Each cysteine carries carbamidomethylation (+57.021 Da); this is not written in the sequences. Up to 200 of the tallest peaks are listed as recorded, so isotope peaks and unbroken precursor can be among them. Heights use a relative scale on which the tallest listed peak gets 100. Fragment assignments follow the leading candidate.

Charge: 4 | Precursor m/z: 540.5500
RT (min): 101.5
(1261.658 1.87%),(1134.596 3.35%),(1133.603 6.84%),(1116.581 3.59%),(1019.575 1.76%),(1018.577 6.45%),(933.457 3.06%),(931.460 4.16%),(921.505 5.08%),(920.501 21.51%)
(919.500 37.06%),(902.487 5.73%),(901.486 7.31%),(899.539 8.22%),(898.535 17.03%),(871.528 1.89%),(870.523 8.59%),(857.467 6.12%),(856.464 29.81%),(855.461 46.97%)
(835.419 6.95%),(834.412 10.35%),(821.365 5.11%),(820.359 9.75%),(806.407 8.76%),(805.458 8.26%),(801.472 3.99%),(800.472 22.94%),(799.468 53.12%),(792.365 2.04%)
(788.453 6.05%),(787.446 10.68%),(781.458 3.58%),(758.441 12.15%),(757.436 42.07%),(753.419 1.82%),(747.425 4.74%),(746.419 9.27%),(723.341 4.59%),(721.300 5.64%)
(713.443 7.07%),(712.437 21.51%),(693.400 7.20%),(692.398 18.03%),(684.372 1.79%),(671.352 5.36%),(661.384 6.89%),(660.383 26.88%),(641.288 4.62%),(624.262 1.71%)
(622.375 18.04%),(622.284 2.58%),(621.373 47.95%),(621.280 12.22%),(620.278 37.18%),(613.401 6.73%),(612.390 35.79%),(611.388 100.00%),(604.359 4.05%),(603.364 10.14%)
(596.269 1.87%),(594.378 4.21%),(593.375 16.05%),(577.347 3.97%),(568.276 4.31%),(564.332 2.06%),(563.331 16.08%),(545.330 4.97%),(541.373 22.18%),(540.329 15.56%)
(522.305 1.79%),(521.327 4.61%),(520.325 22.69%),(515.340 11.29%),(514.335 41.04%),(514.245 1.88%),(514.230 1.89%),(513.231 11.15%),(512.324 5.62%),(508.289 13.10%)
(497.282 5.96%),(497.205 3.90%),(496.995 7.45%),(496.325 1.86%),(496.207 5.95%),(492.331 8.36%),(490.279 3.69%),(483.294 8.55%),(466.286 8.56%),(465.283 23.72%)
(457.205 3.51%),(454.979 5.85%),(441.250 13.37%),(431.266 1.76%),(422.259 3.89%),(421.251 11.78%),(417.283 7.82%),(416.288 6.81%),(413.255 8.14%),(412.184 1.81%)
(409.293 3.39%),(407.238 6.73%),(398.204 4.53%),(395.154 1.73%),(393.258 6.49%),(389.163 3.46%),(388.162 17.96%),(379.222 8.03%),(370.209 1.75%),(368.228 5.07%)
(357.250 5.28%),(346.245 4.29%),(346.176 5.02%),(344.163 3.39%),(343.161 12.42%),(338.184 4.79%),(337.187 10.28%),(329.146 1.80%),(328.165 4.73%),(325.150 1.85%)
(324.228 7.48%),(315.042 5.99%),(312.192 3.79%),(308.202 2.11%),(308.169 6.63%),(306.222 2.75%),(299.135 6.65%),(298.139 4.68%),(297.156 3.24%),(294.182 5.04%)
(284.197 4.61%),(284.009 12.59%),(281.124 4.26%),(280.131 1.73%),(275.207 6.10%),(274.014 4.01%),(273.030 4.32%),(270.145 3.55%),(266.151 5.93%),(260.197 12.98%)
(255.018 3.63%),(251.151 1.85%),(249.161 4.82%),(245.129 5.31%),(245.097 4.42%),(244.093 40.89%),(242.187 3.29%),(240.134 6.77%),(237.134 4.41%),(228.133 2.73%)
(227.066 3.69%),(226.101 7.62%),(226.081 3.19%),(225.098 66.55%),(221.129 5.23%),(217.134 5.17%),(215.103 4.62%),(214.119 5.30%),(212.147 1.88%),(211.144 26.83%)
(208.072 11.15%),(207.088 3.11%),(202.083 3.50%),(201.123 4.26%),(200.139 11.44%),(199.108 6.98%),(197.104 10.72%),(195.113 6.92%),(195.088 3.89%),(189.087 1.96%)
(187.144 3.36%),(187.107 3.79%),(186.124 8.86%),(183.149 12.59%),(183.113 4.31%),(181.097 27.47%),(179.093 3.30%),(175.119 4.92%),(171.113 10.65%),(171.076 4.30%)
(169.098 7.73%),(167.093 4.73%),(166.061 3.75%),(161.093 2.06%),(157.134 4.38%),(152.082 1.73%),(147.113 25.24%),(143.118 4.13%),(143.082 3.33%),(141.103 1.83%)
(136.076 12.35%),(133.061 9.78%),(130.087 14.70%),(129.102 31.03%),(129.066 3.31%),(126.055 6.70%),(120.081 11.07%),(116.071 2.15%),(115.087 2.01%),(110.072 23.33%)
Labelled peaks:
110.072 H immonium
129.102 y1-H2O
130.087 y1-NH3
143.118 a2
147.113 y1
171.113 b2
240.134 PAA internal
249.161 y5-NH3++
266.151 PPA internal
275.207 y2
281.124 PSN-H2O internal
284.197 b3
299.135 PSN internal
329.146 NVD internal
337.187 PPAA internal
338.184 HVT internal
343.161 VDQ internal
344.163 VDQ internal M+1
346.245 y3
368.228 PAAK internal
398.204 PSNV internal
407.238 GLHV internal
417.283 y4
457.205 NVDQ internal
465.283 PPAAK internal
466.286 PPAAK internal M+1
492.331 a5
513.231 PSNVD internal
514.230 PSNVD internal M+1
514.335 y5
515.340 y5 M+1
520.325 b5
521.327 b5 M+1
593.375 a6
594.378 a6 M+1
603.364 b6-H2O
611.388 y6
612.390 y6 M+1
621.373 b6
622.375 b6 M+1
641.288 PSNVDQ internal
712.437 y7
713.443 y7 M+1
781.458 y8-H2O
787.446 b8-H2O
788.453 b8-H2O M+1
799.468 y8
800.472 y8 M+1
801.472 y8 M+2
805.458 b8
898.535 y9
899.539 y9 M+1
901.486 b9-H2O
902.487 b9-H2O M+1
919.500 b9
920.501 b9 M+1
921.505 b9 M+2
1018.577 b10
1019.575 b10 M+1
1133.603 b11
1261.658 b12
Match: LGLHVTPSNVDQVSTPPAAKK
P(correct): 0.99
Modified residues: none; Bond coverage: 17 of 20; Protein match: Bromodomain adjacent to zinc finger domain protein 1A (BAZ1A, Q9NRL2); Residues: 1533-1553; Stretches of unproven order: L1-G2, H4-V5, P7-S8

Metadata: This one is from Homo sapiens. Sample conditions: strain: HEK293T; material: cells; method: Q Exactive, data-dependent MS/MS. Cleavage enzyme: trypsin. The experiment used HCD for fragmentation.